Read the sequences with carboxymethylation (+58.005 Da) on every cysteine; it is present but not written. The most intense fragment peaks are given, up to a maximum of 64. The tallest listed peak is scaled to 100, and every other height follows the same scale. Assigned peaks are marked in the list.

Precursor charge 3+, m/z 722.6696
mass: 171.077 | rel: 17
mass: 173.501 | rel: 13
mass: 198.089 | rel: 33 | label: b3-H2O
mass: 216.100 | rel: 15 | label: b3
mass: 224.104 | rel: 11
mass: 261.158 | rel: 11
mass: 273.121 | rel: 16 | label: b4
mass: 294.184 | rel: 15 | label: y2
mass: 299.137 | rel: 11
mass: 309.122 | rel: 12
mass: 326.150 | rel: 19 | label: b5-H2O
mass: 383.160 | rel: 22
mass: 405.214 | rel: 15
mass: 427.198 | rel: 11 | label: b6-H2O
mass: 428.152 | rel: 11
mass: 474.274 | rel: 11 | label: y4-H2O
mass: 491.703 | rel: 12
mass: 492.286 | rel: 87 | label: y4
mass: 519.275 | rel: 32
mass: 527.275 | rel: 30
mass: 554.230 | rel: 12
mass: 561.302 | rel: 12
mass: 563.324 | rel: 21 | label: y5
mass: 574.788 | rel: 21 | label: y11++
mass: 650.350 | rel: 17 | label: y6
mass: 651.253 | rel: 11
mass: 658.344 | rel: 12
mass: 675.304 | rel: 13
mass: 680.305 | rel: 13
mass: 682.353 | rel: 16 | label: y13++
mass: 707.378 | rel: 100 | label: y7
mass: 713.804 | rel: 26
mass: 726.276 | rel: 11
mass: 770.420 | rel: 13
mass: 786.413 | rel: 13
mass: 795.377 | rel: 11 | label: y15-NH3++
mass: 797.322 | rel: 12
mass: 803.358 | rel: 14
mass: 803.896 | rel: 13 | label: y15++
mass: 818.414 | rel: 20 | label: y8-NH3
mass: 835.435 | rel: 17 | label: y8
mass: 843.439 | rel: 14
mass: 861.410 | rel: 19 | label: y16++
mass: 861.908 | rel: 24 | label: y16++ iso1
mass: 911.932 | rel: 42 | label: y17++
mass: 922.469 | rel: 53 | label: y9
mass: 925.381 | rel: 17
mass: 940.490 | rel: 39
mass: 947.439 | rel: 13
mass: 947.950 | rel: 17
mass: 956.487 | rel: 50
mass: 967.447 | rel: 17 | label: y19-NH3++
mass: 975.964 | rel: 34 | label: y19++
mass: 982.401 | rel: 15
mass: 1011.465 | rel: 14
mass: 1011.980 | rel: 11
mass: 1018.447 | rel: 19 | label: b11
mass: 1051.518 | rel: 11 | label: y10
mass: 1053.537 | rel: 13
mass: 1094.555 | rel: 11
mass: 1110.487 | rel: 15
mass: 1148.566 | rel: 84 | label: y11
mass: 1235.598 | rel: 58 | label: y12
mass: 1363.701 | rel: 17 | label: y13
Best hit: GSAGATDNEKSPESQGSAPTFK
Est. probability: 99%
Runners-up: none found
PTMs: none | Formula: C89H140N26O37 | Error: -0.1 ppm | Matched intensity: 58% | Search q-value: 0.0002 | Order not fixed by the main ion series: G1-A3, N8-E9, P19-T20, F21-K22

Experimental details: This sample is of Sus scrofa origin. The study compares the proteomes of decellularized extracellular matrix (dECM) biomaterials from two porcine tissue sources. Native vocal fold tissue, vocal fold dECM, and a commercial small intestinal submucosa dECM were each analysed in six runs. Proteins were proteolysed with trypsin. Instrument for these spectra: Orbitrap Fusion.